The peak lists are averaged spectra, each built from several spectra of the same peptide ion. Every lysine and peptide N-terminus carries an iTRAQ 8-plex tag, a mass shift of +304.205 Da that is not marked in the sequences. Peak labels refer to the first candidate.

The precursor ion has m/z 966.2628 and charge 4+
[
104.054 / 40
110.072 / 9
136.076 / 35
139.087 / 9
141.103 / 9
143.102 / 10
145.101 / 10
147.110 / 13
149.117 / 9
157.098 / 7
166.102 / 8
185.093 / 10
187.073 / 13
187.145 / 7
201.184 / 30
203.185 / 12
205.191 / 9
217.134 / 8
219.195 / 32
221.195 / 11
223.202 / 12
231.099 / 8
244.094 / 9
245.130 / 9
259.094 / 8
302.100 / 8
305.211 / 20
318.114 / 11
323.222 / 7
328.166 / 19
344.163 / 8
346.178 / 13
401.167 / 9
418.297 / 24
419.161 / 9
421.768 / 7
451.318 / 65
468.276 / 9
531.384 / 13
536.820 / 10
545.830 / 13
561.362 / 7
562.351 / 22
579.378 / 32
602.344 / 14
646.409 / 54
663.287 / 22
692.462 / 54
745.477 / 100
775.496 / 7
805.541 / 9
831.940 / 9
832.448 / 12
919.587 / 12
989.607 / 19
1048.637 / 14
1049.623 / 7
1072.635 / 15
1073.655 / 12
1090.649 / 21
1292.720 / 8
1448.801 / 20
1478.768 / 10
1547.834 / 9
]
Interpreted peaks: 451.318 [y1 +K]; 579.378 [y2 +Q]; 692.462 [y3 +I]; 805.541 [y4 +I]; 919.587 [y5 +N]; 1048.637 [y6 +E]; 1448.801 [y10]; 1547.834 [y11 +V]; 418.297 [b1 +L]; 531.384 [b2 +L]; 646.409 [b3 +D]; 745.477 [b4 +V]; 989.607 [b6 +PF]; 1090.649 [b7 +T]; 1292.720 [b9 +MA]; 1478.768 [b11 +DA]; 561.362 [y2-H2O]; 562.351 [y2-NH3]; 1072.635 [b7-H2O]; 157.098 [int. VG]; 187.073 [int. AD]; 217.134 [int. PF-CO]; 231.099 [int. TE]; 244.094 [int. EN]; 245.130 [int. PF]; 302.100 [int. GED]; 318.114 [int. MAD]; 328.166 [int. PFT-H2O]; 346.178 [int. PFT]; 401.167 [int. VGED]; 419.161 [int. TMAD]; 663.287 [int. PFTMAD]; 104.054 [immonium M]; 136.076 [immonium Y]; 305.211 [whole tag]; 1049.623 [y6 isotope]; 1073.655 [b7-H2O isotope]
Call: LLDVPFTMADATTLTEAGYVGEDVENIIQK, 0.99
Calculated mass: 3861.0219 Da
Share of listed intensity explained: 72%
Cleavages seen: 16 of 29
Protein: ATP-dependent Clp protease ATP-binding subunit ClpX (clpX, P0A6H1)
Location: 135-164
Organism: Escherichia coli
Residues whose order the peaks leave open: P5-F6, M8-A9, D10-A11, T12-Y19, G21-V24

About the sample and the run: This sample is of Escherichia coli origin. MS/MS fragmentation: HCD.